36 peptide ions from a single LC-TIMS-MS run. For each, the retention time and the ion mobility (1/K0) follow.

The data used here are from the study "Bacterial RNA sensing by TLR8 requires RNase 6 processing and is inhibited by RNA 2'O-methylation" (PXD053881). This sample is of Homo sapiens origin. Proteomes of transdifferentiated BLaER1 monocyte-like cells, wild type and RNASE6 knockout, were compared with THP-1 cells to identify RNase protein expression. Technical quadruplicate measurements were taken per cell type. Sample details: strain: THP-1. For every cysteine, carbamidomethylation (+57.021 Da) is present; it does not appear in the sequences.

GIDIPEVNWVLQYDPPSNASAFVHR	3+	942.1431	87.7	1.032
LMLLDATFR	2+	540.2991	73.7	0.870
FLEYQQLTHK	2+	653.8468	35.3	0.959
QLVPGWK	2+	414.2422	41.0	0.751
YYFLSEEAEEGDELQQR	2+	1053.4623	65.6	1.165
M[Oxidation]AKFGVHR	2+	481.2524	14.5	0.850
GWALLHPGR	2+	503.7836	37.9	0.835
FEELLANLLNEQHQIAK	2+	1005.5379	79.8	1.282
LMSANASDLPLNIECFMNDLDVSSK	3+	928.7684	93.7	1.017
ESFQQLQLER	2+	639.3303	44.3	0.943
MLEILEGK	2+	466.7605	52.7	0.804
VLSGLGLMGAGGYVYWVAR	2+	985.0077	87.8	1.167
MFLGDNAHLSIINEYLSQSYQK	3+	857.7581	83.7	0.975
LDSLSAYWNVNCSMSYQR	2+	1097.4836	74.5	1.192
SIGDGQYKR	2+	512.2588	6.8	0.862
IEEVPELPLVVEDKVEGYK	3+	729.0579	77.1	0.893
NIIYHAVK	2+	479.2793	11.9	0.850
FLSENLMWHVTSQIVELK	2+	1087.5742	86.6	1.285
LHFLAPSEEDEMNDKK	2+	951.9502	33.3	1.129
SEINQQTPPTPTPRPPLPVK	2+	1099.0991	46.1	1.201
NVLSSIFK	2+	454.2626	66.2	0.791
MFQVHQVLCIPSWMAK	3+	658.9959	80.1	0.860
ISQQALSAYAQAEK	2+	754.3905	38.9	1.023
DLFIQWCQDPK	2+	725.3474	73.2	1.004
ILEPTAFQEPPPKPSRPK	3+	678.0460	35.3	0.893
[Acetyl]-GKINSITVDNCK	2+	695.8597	31.1	0.991
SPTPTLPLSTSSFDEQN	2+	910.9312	73.5	1.098
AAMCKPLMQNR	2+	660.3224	11.7	0.946
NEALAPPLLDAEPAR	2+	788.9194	63.6	1.033
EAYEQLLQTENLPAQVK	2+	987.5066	69.4	1.160
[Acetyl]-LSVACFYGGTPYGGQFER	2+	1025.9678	77.6	1.163
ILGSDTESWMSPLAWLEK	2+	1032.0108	92.9	1.179
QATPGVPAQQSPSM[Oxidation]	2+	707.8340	22.5	0.963
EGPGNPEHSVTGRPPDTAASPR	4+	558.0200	15.7	0.890
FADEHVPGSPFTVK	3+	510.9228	46.6	0.772
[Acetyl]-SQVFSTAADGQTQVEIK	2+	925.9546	60.5	1.115